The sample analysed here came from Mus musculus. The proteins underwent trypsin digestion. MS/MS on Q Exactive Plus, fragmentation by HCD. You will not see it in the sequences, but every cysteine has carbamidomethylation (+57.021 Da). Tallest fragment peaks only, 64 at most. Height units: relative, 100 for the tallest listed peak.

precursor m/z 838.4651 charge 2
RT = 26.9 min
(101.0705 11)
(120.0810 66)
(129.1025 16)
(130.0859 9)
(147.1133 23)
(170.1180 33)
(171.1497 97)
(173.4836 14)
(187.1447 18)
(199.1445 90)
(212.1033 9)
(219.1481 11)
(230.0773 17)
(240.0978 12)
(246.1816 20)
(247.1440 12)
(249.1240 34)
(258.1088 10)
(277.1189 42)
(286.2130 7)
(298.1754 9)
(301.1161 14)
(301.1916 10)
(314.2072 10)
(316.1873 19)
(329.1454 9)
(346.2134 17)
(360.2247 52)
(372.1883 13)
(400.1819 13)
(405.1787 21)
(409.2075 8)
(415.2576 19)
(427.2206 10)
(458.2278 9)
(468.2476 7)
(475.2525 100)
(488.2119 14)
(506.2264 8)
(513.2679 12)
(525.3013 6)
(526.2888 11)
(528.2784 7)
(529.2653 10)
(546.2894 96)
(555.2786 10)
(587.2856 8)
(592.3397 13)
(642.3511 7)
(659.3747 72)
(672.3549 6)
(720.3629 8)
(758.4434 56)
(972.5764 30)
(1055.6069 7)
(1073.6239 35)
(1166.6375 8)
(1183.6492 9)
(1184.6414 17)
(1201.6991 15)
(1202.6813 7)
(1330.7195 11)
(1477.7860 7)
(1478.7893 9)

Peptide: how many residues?
Number of residues: 14.

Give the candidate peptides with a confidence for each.
VVFEQTK[hydroxyisobutyryl]VIADNVK
Estimated confidence: probable, 90%
Competing matches: none

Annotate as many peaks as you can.
101.07: Q immonium; 120.08: F immonium; 129.10: y1-H2O; 130.09: y1-NH3; 147.11: y1; 171.15: a2; 199.14: b2; 219.15: int VF-CO; 230.08: int DN; 240.10: int EQ-H2O; 246.18: y2; 247.14: int VF; 249.12: int FE-CO; 258.11: int EQ; 277.12: int FE; 286.21: int K[hydroxyisobutyryl]V-CO; 298.18: int TK[hydroxyisobutyryl]-H2O; 301.12: int ADN; 314.21: int K[hydroxyisobutyryl]V; 316.19: int TK[hydroxyisobutyryl]; 329.15: int DNV; 346.21: b3; 360.22: y3; 400.18: int ADNV; 405.18: int FEQ; 415.26: int TK[hydroxyisobutyryl]V; 458.23: y4-NH3; 475.25: b4; 506.23: int FEQT; 528.28: y5-H2O; 529.27: y5-NH3; 546.29: y5; 592.34: b10-H2O 2+; 642.35: y6-NH3; 659.37: y6; 758.44: y7; 972.58: y8; 1055.61: y9-H2O; 1073.62: y9; 1330.72: y11; 1477.79: y12; 1478.79: y12 isotope

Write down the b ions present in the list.
b2, b3 and b4.

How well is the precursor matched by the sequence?
The calculated m/z equals 838.4669; accordingly, the error equals -2.1 ppm.

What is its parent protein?
Triosephosphate isomerase (Tpi1, P17751), residues 143 to 156.